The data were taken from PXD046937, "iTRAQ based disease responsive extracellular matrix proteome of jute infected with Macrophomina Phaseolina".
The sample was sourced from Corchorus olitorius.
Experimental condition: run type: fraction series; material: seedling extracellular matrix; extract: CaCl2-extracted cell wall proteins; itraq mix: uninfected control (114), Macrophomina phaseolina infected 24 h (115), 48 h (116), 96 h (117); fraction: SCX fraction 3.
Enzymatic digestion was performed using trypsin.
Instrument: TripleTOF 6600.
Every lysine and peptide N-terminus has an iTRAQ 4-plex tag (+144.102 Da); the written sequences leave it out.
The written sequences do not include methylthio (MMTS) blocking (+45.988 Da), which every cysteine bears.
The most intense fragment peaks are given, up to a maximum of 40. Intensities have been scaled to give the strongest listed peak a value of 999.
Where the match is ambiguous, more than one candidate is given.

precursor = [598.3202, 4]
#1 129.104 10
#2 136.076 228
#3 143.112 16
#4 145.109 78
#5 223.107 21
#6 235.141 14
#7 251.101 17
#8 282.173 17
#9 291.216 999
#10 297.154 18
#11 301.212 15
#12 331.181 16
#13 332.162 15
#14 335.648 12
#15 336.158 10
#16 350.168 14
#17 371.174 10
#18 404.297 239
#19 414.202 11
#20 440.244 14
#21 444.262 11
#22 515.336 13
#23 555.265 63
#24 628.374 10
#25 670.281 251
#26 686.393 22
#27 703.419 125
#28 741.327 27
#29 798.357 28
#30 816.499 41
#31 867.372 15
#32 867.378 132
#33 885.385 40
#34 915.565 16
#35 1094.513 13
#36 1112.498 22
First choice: HSADDAGSIGGISYVLGNQIK, 99%
Modifications: only the fixed ones | Molecular formula: C98[13C]6H168N28[15N]2O34 | Theoretical neutral mass: 2389.2481 Da | Bonds covered: 13 of 20 | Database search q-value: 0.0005 | Protein match: 23 kDa jasmonate-induced protein-like protein (COLO4_10462, A0A1R3K8F3) | Position in protein: 53-73 | Taxon: Corchorus olitorius
Annotated peaks: y1 at 291.216, y2 at 404.297, y5 at 703.419, y6 at 816.499, y7 at 915.565, b1 at 282.173, b3 at 440.244, b4 at 555.265, b5 at 670.281, b5++ at 335.648, b6 at 741.327, b6++ at 371.174, b7 at 798.357, b8 at 885.385, b11 at 1112.498, y3-NH3 at 515.336, y5-NH3 at 686.393, b8-H2O at 867.372, b11-H2O at 1094.513, int SY-CO at 223.107, int SY at 251.101, int SYV-H2O at 332.162, int SYV at 350.168, Y immonium at 136.076, cleaved tag at 145.109